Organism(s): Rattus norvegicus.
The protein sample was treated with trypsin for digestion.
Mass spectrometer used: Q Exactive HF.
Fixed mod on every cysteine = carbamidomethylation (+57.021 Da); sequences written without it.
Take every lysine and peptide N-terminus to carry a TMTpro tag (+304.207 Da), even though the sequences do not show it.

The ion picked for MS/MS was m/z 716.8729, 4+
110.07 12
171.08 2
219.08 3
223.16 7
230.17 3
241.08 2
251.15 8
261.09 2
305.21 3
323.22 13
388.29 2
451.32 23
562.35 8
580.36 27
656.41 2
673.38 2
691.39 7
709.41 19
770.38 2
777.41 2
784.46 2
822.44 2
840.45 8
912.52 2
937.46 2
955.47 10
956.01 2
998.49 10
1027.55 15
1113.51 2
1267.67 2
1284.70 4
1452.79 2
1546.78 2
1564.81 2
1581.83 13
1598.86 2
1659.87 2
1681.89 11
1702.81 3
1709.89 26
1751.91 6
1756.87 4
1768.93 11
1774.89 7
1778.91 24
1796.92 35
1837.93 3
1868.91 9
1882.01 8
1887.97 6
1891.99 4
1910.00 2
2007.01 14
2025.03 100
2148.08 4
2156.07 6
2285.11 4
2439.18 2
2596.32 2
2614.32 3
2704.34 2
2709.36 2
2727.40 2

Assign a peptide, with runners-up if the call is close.
HLTQQDTRPAEQSLDMEEK, probability 99%

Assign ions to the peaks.
imm H at 110.07, internal ME at 261.09, cleaved tag at 305.21, y1 at 451.32, y2-H2O at 562.35, y2 at 580.36, b3 at 656.41, y3-H2O at 691.39, y3 at 709.41, b4 at 784.46, y4-H2O at 822.44, y4 at 840.45, b5 at 912.52, y5-H2O at 937.46, y5 at 955.47, b6 at 1027.55, b8-NH3 at 1267.67, b8 at 1284.70, b10 at 1452.79, b11-NH3 at 1564.81, b11 at 1581.83, a12 at 1681.89, b12 at 1709.89, a13 at 1768.93, b13-H2O at 1778.91, b13 at 1796.92, y13 at 1837.93, a14 at 1882.01, b14-H2O at 1891.99, b14 at 1910.00, b15-H2O at 2007.01, b15 at 2025.03, b16 at 2156.07, b17 at 2285.11